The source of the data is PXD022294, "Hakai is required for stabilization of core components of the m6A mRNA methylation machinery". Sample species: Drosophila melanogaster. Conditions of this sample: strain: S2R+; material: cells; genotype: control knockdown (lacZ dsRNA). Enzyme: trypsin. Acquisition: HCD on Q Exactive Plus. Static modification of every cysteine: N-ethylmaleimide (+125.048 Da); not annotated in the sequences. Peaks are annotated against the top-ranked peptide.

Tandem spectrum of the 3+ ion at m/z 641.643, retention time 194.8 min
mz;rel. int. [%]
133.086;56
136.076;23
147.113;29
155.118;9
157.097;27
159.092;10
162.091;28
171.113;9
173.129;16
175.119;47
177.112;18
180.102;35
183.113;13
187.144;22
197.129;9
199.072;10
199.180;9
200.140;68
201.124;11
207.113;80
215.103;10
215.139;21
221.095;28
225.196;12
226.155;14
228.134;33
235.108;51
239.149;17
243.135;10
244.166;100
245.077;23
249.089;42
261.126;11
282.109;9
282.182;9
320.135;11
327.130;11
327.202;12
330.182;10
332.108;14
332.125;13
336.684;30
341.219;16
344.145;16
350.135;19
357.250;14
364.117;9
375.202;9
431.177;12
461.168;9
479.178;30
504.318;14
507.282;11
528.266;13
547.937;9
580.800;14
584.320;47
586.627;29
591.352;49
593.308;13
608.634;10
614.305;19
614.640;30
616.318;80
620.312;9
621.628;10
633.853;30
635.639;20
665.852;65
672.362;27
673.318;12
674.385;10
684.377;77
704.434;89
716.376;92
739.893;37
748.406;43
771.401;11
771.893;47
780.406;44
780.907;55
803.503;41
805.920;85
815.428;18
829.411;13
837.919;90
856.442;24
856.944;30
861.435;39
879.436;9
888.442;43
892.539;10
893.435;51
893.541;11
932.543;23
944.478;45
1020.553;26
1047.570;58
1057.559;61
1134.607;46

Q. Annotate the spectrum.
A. [(175.12, "y1"), (221.10, "a2"), (249.09, "b2"), (336.68, "y4^2+"), (364.12, "b3"), (507.28, "y7^2+"), (580.80, "y8^2+"), (584.32, "y9-CH4SO^2+"), (616.32, "y9^2+"), (620.31, "prec-CH4SO^3+"), (633.85, "y10-CH4SO^2+"), (635.64, "prec-H2O^3+"), (665.85, "y10^2+"), (672.36, "y4"), (684.38, "y11-CH4SO^2+"), (716.38, "y11^2+"), (748.41, "y12-CH4SO^2+"), (771.40, "y12-H2O^2+"), (771.89, "y12-NH3^2+"), (780.41, "y12^2+"), (780.91, "y12^2+ isotope"), (805.92, "y13-CH4SO^2+"), (829.41, "y13-NH3^2+"), (837.92, "y13^2+"), (856.44, "y14-CH4SO^2+"), (856.94, "y14-CH4SO^2+ isotope"), (879.44, "y14-H2O^2+"), (888.44, "y14^2+")]

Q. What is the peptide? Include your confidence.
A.
- M[Oxidation]TDQTVAM[Oxidation]LLDCIRR | 99%
Likely also present: FSDEVLSFLPK [z=2] - y1 147.11, b2 235.11, y2 244.17, b3 350.14, y3 357.25, b4 479.18, y4 504.32, y5 591.35, y6 704.43, y7 803.50, y8 932.54, y9 1047.57, y10 1134.61